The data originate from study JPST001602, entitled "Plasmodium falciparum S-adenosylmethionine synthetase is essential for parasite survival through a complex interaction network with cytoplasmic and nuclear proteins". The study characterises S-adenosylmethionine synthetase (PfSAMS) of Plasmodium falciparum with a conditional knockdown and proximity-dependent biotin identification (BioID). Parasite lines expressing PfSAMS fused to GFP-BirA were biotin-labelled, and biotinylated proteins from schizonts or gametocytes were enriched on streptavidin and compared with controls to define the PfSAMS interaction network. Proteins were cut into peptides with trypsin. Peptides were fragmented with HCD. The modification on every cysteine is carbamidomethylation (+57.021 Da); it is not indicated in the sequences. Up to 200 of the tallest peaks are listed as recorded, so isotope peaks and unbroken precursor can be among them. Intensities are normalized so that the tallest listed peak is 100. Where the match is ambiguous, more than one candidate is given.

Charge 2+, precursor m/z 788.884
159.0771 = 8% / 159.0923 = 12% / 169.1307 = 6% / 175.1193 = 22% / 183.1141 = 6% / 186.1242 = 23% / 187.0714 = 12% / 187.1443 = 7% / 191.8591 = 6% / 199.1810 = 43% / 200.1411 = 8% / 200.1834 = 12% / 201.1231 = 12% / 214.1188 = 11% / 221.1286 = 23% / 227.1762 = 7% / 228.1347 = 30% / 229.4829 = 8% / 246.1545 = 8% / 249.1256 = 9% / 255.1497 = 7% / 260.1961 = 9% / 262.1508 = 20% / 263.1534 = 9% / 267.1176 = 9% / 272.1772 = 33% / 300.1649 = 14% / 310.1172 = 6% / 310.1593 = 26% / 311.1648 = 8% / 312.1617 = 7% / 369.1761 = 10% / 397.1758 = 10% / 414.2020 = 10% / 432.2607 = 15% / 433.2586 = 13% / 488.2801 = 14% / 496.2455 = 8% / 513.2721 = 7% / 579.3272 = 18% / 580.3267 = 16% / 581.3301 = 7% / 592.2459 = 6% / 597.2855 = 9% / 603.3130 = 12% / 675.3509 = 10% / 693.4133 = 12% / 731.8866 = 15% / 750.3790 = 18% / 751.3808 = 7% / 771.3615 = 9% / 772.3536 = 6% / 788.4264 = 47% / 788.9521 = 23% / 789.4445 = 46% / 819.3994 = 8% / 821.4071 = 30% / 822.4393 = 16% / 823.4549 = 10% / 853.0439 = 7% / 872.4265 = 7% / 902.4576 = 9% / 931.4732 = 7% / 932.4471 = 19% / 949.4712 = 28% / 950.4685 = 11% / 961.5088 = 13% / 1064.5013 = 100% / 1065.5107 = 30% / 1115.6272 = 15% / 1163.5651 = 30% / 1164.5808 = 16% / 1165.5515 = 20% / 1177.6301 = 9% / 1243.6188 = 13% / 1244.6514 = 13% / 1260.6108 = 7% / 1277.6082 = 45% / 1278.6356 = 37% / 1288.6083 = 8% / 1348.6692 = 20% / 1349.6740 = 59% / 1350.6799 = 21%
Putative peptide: N[Deamidated]AINVDQAFDEIAR (prob. 0.95)
Calculated mass: 1575.7529 Da
Explained intensity: 32%
Bond coverage: 11 of 13
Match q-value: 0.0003
Measured neutral mass: 1575.753 Da
Fragment matches: {"159.0771": "a2", "175.1193": "y1", "187.0714": "b2", "246.1545": "y2", "397.1758": "b4-NH3", "414.2020": "b4", "488.2801": "y4", "496.2455": "b5-NH3", "513.2721": "b5", "603.3130": "y5", "750.3790": "y6", "751.3808": "y6 M+1", "821.4071": "y7", "931.4732": "y8-H2O", "932.4471": "y8-NH3", "949.4712": "y8", "950.4685": "y8 M+1", "1064.5013": "y9", "1065.5107": "y9 M+1", "1163.5651": "y10", "1260.6108": "y11-NH3", "1277.6082": "y11"}